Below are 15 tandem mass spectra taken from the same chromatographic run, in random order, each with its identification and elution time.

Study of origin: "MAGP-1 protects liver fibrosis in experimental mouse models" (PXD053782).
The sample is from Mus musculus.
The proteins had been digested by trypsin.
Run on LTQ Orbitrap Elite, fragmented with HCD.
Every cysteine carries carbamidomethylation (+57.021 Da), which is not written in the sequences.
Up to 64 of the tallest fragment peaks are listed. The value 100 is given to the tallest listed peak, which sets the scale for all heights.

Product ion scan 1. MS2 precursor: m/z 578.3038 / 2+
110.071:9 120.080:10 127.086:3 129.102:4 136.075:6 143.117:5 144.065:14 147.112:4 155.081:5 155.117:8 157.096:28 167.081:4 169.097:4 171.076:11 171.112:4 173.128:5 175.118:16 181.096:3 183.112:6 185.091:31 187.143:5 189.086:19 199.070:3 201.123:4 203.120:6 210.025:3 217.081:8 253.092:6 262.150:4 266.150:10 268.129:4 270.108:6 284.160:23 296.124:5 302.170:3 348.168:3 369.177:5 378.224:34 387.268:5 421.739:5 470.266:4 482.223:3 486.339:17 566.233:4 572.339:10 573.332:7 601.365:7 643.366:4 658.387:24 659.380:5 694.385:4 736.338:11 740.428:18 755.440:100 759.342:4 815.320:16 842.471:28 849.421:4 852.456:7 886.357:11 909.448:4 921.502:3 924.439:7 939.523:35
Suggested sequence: DTPSPGDVVLR (high)
Ions assigned: 127.09 is int PG-CO, 155.08 is int PG, 157.10 is int PS-CO, 167.08 is int PS-H2O, 175.12 is y1, 185.09 is int PS, 189.09 is a2, 199.07 is b2-H2O, 217.08 is b2, 270.11 is int PGD, 296.12 is b3-H2O, 369.18 is int PGDV, 378.22 is y7²⁺, 387.27 is y3, 421.74 is y8²⁺, 470.27 is y9²⁺, 486.34 is y4, 601.37 is y5, 658.39 is y6, 755.44 is y7, 842.47 is y8, 939.52 is y9
RT: 36.2 min

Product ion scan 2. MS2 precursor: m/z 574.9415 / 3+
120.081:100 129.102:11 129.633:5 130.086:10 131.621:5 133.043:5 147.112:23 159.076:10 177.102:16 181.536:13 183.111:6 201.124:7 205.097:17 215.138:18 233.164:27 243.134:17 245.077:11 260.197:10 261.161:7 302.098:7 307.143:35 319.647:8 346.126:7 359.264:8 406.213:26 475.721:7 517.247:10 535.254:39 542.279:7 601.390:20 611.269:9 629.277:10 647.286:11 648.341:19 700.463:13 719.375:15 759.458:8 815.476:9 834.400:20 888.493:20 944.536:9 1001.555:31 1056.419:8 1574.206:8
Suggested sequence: TSDETLLEDAIEVCK (high)
Ions assigned: 129.10 is y1-H2O, 130.09 is y1-NH3, 133.04 is Imm-C(cam), 147.11 is y1, 307.14 is y2, 346.13 is int DET, 406.21 is y3, 517.25 is y4-H2O, 535.25 is y4, 629.28 is b6-H2O, 647.29 is b6, 648.34 is y5, 719.38 is y6, 834.40 is y7
Apparently also in the isolation window: FGEDVLEVIK/2 at m/z 574.81, with 205.10 is b2, 260.20 is y2, 359.26 is y3, 601.39 is y5, 700.46 is y6, 1001.56 is y9
RT: 62.0 min

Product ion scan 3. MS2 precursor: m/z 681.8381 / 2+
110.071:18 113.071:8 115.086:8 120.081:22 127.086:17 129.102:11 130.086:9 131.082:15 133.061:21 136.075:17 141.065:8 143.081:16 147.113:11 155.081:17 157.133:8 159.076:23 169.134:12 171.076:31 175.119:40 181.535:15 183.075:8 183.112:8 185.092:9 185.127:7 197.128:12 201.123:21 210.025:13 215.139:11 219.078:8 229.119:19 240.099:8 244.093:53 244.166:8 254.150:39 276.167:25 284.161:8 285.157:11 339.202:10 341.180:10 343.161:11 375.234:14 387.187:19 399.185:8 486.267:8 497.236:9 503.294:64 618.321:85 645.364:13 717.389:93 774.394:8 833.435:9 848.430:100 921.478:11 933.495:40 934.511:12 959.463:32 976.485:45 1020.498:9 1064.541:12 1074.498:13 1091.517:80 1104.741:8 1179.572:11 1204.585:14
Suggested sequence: GTLDQMVDQVTR (high)
Ions assigned: 131.08 is a2, 141.07 is b2-H2O, 159.08 is b2, 175.12 is y1, 183.11 is int VT-H2O, 197.13 is int TL-H2O, 201.12 is int VT, 215.14 is int TL, 229.12 is int LD, 244.09 is int DQ, 244.17 is a3, 254.15 is b3-H2O, 276.17 is y2, 343.16 is int VDQ, 375.23 is y3, 387.19 is b4, 486.27 is y4-NH3, 497.24 is b5-H2O, 503.29 is y4, 618.32 is y5, 717.39 is y6, 848.43 is y7, 959.46 is y8-NH3, 976.49 is y8, 1091.52 is y9
RT: 51.2 min

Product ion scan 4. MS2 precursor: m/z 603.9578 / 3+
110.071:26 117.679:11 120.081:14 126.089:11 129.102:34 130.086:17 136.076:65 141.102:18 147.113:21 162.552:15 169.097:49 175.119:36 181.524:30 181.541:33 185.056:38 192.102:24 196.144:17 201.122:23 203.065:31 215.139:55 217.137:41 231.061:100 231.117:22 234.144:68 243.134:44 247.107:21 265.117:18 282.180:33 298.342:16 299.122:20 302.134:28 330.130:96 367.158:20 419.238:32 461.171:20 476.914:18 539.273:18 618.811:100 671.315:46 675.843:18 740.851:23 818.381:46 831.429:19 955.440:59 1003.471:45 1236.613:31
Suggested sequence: DDVMLPALHFHQGDSK (high)
Ions assigned: 110.07 is Imm-H, 120.08 is Imm-F, 129.10 is y1-H2O, 130.09 is y1-NH3, 141.10 is int PA-CO, 147.11 is y1, 169.10 is int PA, 203.07 is a2, 231.06 is b2, 231.12 is int VM, 234.14 is y2, 282.18 is int LPA, 302.13 is a3, 330.13 is b3, 419.24 is int PALH, 461.17 is b4, 618.81 is y11²⁺, 671.32 is b6, 818.38 is y7, 955.44 is y8, 1236.61 is y11
RT: 49.2 min

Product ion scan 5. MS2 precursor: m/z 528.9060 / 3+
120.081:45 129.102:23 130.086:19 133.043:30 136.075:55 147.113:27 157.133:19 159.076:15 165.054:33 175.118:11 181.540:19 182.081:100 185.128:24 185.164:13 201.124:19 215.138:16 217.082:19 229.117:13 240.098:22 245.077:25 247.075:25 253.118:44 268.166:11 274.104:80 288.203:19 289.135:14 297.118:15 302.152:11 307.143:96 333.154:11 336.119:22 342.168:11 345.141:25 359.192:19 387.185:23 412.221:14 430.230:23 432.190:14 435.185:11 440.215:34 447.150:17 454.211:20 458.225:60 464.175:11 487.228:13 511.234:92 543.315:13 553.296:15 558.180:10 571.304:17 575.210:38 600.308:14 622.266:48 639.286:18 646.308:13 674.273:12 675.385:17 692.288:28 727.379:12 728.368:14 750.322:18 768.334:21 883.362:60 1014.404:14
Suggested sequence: TGDIALMDEQGFCK (high)
Ions assigned: 120.08 is Imm-F, 129.10 is y1-H2O, 130.09 is y1-NH3, 133.04 is Imm-C(cam), 147.11 is y1, 157.13 is int IA-CO, 159.08 is b2, 185.13 is int IA, 201.12 is int DI-CO, 217.08 is int DE-CO, 229.12 is int DI, 245.08 is int DE, 247.08 is int MD, 274.10 is b3, 289.14 is y2-H2O, 307.14 is y2, 333.15 is int QGF, 359.19 is a4, 387.19 is b4, 430.23 is a5, 440.22 is b5-H2O, 454.21 is y3, 458.23 is b5, 511.23 is y4, 543.32 is a6, 553.30 is b6-H2O, 571.30 is b6, 622.27 is y5-NH3, 639.29 is y5, 750.32 is y6-H2O, 768.33 is y6, 883.36 is y7, 1014.40 is y8
RT: 47.0 min

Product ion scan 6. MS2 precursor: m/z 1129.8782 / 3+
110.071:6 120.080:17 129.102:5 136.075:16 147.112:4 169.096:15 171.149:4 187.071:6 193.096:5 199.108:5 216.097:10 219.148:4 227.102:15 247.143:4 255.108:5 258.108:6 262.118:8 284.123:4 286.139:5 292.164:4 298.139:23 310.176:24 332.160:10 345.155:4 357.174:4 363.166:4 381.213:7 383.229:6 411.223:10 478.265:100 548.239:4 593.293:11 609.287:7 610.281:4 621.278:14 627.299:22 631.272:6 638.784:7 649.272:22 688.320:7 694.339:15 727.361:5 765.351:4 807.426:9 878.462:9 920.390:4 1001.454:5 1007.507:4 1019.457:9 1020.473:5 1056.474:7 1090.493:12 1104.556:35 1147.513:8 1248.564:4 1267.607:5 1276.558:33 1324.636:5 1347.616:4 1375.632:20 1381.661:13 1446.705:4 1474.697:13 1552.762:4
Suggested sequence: GYSFGHPSSVAGEVVFNTGLGGYPEALTDPAYK (high)
Ions assigned: 110.07 is Imm-H, 120.08 is Imm-F, 129.10 is y1-H2O, 136.08 is Imm-Y, 147.11 is y1, 169.10 is int PA, 187.07 is int GE, 193.10 is a2, 199.11 is int PE-CO, 216.10 is int NT, 219.15 is int VF-CO, 227.10 is int PE, 247.14 is int VF, 258.11 is int AGE, 262.12 is int FN, 284.12 is int DPA, 286.14 is int GEV, 292.16 is y2-H2O, 298.14 is int PEA, 310.18 is y2, 332.16 is int PAY, 345.16 is int FNT-H2O, 357.17 is int VAGE, 363.17 is int FNT, 381.21 is y3, 411.22 is int PEAL, 478.27 is y4, 593.29 is y5, 621.28 is a6, 627.30 is int PEALTD, 638.78 is b13²⁺, 649.27 is b6, 688.32 is b14²⁺, 694.34 is y6, 807.43 is y7, 878.46 is y8, 920.39 is b9, 1001.45 is b10-H2O, 1007.51 is y9, 1019.46 is b10, 1090.49 is b11, 1104.56 is y10, 1147.51 is b12, 1248.56 is a13, 1276.56 is b13, 1324.64 is y12, 1375.63 is b14, 1381.66 is y13, 1446.71 is a15, 1474.70 is b15
RT: 73.2 min

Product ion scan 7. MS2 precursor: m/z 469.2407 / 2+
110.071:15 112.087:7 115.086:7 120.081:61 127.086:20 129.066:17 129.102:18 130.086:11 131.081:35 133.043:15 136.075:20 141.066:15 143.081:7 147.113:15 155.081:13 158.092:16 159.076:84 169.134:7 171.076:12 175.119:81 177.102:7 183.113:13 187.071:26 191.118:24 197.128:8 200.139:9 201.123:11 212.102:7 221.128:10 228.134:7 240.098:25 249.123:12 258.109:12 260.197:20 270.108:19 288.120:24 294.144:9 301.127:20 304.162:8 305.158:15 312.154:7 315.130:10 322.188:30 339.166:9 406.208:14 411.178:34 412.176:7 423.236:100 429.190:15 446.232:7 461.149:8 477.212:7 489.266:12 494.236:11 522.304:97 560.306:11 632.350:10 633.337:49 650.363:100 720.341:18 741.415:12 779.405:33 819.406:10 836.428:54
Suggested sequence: TGEQVTFR (high)
Ions assigned: 112.09 is Imm-R-NH3, 120.08 is Imm-F, 131.08 is a2, 141.07 is b2-H2O, 158.09 is y1-NH3, 159.08 is b2, 175.12 is y1, 183.11 is int VT-H2O, 187.07 is int GE, 200.14 is int QV-CO, 201.12 is int VT, 221.13 is int TF-CO, 228.13 is int QV, 240.10 is int EQ-H2O, 249.12 is int TF, 258.11 is int EQ, 270.11 is b3-H2O, 288.12 is b3, 305.16 is y2-NH3, 315.13 is int GEQ, 322.19 is y2, 406.21 is y3-NH3, 423.24 is y3, 522.30 is y4, 632.35 is y5-H2O, 633.34 is y5-NH3, 650.36 is y5, 779.41 is y6, 819.41 is y7-NH3, 836.43 is y7
RT: 22.6 min

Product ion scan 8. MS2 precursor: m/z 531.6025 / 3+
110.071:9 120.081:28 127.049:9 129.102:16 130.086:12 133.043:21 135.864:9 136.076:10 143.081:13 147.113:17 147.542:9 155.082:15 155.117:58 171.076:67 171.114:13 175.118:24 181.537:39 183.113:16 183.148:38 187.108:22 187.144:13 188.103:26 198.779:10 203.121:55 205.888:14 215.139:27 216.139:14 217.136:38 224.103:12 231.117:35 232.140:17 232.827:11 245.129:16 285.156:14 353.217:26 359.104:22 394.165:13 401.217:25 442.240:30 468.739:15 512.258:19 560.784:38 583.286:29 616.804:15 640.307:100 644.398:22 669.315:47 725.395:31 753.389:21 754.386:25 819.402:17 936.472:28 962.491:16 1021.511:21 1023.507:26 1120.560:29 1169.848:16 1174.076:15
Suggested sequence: VMIEPSGPIHMPER (high)
Ions assigned: 110.07 is Imm-H, 175.12 is y1, 203.12 is a2, 231.12 is b2, 401.22 is y3, 468.74 is y8²⁺, 512.26 is y9²⁺, 560.78 is y10²⁺, 669.32 is y5, 936.47 is y8, 1023.51 is y9, 1120.56 is y10
RT: 44.1 min

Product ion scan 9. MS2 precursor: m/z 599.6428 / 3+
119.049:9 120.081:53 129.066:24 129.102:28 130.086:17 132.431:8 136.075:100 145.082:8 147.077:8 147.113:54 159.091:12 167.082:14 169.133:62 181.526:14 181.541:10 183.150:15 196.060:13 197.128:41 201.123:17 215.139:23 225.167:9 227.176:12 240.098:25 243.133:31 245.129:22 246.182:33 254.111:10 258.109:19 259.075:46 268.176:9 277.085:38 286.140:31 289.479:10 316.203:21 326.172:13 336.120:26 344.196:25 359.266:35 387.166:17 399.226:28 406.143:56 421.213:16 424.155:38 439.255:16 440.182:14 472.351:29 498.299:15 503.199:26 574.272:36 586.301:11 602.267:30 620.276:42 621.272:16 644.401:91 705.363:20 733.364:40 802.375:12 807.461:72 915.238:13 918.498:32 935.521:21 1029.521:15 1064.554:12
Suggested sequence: EM[Oxidation]FPVIEQYGDILVK (high)
Ions assigned: 120.08 is Imm-F, 129.10 is y1-H2O, 130.09 is y1-NH3, 136.08 is Imm-Y, 147.11 is y1, 169.13 is int PV-CO, 197.13 is int PV, 215.14 is int IE-CO, 227.18 is int IL, 240.10 is int EQ-H2O, 243.13 is int IE, 245.13 is int FP, 246.18 is y2, 258.11 is int EQ, 259.08 is b2-H2O, 277.09 is b2, 286.14 is int GDI, 336.12 is int YGD, 344.20 is int FPV, 359.27 is y3, 399.23 is int GDIL, 406.14 is b3-H2O, 424.16 is b3, 439.26 is int PVIE, 472.35 is y4, 503.20 is b4-H2O, 602.27 is b5-H2O, 620.28 is b5, 644.40 is y6, 705.36 is a6, 733.36 is b6, 807.46 is y7, 918.50 is y8-NH3, 935.52 is y8, 1064.55 is y9
RT: 73.1 min

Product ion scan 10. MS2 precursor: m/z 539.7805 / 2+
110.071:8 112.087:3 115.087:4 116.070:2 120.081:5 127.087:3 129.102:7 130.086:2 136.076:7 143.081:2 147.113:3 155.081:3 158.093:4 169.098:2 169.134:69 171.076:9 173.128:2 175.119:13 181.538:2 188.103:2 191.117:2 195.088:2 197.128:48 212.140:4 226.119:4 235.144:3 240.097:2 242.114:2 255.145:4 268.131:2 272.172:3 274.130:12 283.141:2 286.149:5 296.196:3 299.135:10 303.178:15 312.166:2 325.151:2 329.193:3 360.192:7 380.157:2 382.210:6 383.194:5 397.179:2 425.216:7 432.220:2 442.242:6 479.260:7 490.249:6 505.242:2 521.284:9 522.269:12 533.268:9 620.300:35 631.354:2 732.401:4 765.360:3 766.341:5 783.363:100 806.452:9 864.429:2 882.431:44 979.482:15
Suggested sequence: VPVYSTEQR (high)
Ions assigned: 112.09 is Imm-R-NH3, 136.08 is Imm-Y, 158.09 is y1-NH3, 169.13 is a2, 175.12 is y1, 197.13 is b2, 286.15 is y2-NH3, 296.20 is b3, 303.18 is y2, 360.19 is int PVY, 432.22 is y3, 490.25 is y8²⁺, 533.27 is y4, 620.30 is y5, 766.34 is y6-NH3, 783.36 is y6, 864.43 is y7-H2O, 882.43 is y7, 979.48 is y8
RT: 21.0 min

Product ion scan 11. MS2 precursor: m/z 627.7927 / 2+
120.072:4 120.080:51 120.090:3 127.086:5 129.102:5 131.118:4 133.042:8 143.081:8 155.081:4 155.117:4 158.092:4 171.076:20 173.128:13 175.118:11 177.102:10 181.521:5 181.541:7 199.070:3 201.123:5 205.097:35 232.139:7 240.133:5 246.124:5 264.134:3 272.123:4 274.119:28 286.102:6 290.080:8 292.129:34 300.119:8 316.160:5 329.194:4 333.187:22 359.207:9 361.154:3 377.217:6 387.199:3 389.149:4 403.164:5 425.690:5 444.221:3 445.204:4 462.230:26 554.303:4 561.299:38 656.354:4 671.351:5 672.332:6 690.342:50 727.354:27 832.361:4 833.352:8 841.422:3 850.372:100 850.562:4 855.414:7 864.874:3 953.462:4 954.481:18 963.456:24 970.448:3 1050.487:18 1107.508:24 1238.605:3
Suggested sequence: FGSLCEVETGR (high)
Ions assigned: 120.08 is Imm-F, 133.04 is Imm-C(cam), 158.09 is y1-NH3, 173.13 is int SL-CO, 175.12 is y1, 177.10 is a2, 201.12 is int SL, 205.10 is b2, 232.14 is y2, 264.13 is a3, 274.12 is b3-H2O, 290.08 is int CE, 292.13 is b3, 316.16 is y3-NH3, 333.19 is y3, 361.15 is int SLC, 387.20 is b4-H2O, 389.15 is int CEV, 403.16 is int LCE, 425.69 is y7²⁺, 444.22 is y4-H2O, 445.20 is y4-NH3, 462.23 is y4, 561.30 is y5, 672.33 is y6-H2O, 690.34 is y6, 832.36 is y7-H2O, 833.35 is y7-NH3, 850.37 is y7, 963.46 is y8, 1050.49 is y9, 1107.51 is y10
RT: 32.6 min

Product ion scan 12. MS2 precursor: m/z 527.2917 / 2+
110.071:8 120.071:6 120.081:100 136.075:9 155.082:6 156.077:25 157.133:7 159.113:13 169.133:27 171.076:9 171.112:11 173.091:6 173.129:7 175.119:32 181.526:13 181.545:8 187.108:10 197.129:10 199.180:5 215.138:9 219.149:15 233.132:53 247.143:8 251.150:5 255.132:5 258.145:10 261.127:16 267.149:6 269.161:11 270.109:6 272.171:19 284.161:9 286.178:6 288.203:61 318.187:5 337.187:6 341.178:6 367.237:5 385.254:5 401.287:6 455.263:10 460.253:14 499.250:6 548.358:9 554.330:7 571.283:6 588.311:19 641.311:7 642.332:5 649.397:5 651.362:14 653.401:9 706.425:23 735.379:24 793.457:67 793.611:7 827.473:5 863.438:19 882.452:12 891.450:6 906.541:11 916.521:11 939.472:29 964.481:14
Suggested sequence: M[Oxidation]LSGTFLLR (high)
Ions assigned: 120.08 is Imm-F, 175.12 is y1, 197.13 is b2-CH4SO, 233.13 is a2, 258.15 is int LSG, 261.13 is b2, 284.16 is b3-CH4SO, 288.20 is y2, 401.29 is y3, 548.36 is y4, 649.40 is y5, 706.43 is y6, 793.46 is y7, 906.54 is y8
Apparently also in the isolation window: IGFFQGDIR/2 at m/z 526.78, with 171.11 is b2, 460.25 is y4, 588.31 is y5, 735.38 is y6, 882.45 is y7, 939.47 is y8
RT: 51.9 min

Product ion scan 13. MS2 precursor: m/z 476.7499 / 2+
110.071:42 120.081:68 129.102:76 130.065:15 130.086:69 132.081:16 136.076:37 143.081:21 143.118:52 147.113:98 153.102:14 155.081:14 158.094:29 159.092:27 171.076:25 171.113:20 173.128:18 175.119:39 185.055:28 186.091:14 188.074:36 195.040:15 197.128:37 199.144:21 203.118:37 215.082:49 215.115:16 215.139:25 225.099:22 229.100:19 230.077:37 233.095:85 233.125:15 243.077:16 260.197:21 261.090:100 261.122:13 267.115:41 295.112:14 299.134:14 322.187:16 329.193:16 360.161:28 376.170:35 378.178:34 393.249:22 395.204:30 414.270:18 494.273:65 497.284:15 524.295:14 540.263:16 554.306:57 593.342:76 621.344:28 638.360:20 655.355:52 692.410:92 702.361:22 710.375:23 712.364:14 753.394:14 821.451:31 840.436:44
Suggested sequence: MEVVVYGR (high)
Ions assigned: 136.08 is Imm-Y, 158.09 is y1-NH3, 175.12 is y1, 215.12 is y2-NH3, 233.10 is a2, 243.08 is b2-H2O, 261.09 is b2, 360.16 is b3, 378.18 is y3-NH3, 395.20 is y3, 494.27 is y4, 593.34 is y5, 692.41 is y6, 821.45 is y7
RT: 31.3 min

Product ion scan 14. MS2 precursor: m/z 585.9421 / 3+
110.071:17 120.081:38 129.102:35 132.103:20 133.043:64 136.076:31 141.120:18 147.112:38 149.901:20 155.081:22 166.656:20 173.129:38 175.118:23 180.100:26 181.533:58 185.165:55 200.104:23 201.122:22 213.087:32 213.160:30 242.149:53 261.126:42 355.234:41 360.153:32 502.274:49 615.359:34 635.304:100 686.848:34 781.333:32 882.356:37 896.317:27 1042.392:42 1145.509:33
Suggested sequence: IQLM[Oxidation]IVCCSPDFEK (high)
Ions assigned: 120.08 is Imm-F, 129.10 is y1-H2O, 133.04 is Imm-C(cam), 147.11 is y1, 242.15 is b2, 355.23 is b3, 360.15 is int PDF, 502.27 is b4, 615.36 is b5, 635.30 is y5, 882.36 is y7, 1042.39 is y8
RT: 55.5 min

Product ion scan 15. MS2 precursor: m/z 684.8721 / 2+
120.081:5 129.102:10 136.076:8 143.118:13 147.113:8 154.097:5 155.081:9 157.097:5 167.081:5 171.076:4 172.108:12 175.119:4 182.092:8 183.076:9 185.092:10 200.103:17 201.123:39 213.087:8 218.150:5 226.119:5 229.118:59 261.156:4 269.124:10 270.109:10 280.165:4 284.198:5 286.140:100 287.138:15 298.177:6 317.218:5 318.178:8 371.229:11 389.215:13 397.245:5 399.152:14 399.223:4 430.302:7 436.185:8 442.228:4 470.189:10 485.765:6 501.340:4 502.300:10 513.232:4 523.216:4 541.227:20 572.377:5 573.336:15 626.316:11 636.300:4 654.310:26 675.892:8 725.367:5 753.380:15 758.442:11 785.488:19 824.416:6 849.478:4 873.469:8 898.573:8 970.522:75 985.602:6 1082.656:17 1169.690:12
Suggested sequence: DLGIPDGEAALVAK (high)
Ions assigned: 129.10 is y1-H2O, 147.11 is y1, 185.09 is int PD-CO, 201.12 is a2, 213.09 is int PD, 218.15 is y2, 229.12 is b2, 270.11 is int PDG, 284.20 is int LGI, 286.14 is b3, 317.22 is y3, 371.23 is a4, 399.15 is int PDGE, 399.22 is b4, 430.30 is y4, 470.19 is int PDGEA, 485.77 is y10²⁺, 501.34 is y5, 541.23 is int PDGEAA, 572.38 is y6, 758.44 is y8, 873.47 is y9, 970.52 is y10
Apparently also in the isolation window: QASPSIVIALAGNK/2 at m/z 684.90, with 200.10 is b2, 261.16 is y2, 318.18 is y3, 389.22 is y4, 502.30 is y5, 573.34 is y6, 785.49 is y8, 898.57 is y9, 985.60 is y10, 1082.66 is y11, 1169.69 is y12
RT: 53.9 min